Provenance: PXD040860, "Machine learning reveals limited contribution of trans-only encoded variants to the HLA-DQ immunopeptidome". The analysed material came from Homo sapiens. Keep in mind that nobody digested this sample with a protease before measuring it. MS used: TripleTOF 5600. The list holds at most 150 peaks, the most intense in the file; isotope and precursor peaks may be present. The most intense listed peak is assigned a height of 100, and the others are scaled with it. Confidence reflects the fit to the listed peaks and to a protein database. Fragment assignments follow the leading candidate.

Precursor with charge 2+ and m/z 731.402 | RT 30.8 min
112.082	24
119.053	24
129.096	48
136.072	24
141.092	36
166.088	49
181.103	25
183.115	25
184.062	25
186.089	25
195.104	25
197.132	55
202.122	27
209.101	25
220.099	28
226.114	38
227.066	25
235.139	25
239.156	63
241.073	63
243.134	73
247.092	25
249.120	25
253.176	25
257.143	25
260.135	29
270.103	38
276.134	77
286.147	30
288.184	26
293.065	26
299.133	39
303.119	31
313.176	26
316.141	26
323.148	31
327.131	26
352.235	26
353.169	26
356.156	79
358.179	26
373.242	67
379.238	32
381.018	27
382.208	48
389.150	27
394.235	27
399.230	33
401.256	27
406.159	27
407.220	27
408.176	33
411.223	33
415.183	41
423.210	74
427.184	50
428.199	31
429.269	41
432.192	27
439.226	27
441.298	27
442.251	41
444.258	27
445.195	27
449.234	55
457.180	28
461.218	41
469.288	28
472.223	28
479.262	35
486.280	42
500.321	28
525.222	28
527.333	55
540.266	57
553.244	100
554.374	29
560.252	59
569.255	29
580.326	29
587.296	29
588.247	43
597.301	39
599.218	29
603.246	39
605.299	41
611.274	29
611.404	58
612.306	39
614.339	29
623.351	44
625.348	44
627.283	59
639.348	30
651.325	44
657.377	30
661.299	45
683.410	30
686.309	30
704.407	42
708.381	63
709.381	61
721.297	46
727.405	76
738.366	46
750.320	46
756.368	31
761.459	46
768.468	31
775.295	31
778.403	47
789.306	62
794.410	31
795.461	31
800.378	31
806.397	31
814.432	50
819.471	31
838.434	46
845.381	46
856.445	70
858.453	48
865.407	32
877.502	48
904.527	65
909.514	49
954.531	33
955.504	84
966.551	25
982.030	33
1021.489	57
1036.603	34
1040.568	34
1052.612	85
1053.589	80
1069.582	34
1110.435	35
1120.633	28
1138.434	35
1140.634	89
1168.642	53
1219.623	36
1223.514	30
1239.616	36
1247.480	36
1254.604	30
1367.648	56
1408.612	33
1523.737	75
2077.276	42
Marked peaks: 166.088 (y1), 904.527 (y9), 243.134 (b2), 445.195 (b4), 814.432 (b8), 1069.582 (b11), 1168.642 (b12), 276.134 (y2-H2O), 444.258 (y9-NH3^2), 427.184 (b4-H2O), 540.266 (b5-H2O), 909.514 (b9-H2O)
ID: EISDIGAKIAAVQF
ID confidence: probable
Modifications: none
Elemental formula: C66H108N16O21
Calculated mass: 1460.7875 Da
Matched intensity: 10%
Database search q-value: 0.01
Protein match: Cochlin (COCH, O43405)
Protein positions: 398-411
Species: Homo sapiens
Residues whose order the peaks leave open: E1-I2, S3-D4, G6-K8, I9-A11